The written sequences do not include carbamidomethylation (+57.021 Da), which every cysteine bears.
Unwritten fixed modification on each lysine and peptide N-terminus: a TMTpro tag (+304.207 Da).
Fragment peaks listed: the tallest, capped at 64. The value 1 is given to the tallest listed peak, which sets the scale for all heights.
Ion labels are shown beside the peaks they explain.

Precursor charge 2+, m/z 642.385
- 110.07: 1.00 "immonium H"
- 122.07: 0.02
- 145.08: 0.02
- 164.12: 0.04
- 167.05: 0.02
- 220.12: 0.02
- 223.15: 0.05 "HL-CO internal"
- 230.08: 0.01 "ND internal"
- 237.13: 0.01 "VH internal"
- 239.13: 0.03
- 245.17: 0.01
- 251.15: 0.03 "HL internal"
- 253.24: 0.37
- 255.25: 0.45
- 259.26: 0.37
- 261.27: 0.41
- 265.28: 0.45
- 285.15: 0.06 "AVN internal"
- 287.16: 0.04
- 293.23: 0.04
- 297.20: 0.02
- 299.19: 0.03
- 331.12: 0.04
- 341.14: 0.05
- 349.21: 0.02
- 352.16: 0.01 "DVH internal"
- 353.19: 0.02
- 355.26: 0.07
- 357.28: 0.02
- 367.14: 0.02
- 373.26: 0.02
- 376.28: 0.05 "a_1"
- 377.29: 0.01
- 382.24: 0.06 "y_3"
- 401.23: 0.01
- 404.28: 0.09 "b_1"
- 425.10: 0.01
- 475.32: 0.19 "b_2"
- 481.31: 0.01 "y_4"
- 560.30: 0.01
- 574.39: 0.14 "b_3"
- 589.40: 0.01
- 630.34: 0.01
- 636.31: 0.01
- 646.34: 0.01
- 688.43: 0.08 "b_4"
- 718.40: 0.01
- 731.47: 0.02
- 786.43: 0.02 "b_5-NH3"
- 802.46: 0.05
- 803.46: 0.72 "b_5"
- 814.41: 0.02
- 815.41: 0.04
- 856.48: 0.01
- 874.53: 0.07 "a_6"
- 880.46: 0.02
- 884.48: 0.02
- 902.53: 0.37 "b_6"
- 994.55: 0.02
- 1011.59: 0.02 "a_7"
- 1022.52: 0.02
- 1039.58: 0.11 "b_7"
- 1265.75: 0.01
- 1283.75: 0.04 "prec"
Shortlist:
#1 VAVNDVHLL | 99%
Modifications: only the fixed ones
Chemical formula: C52[13C]7H99N13[15N]2O16
Calculated mass: 1282.7570 Da
Share of listed intensity explained: 52%
Bond coverage: 7 of 8
Measured neutral mass: 1282.755 Da
Specificity: one end was not made by the enzyme

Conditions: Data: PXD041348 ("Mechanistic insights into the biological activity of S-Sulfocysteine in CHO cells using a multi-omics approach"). Biological source: Cricetulus griseus. Sample details: run type: fraction series; strain: CHO-K1 GS; material: cells; extract: tryptic peptides, high pH reversed-phase fraction; fraction: fraction 2. Digested with trypsin. Note that the instrument was timsTOF Pro.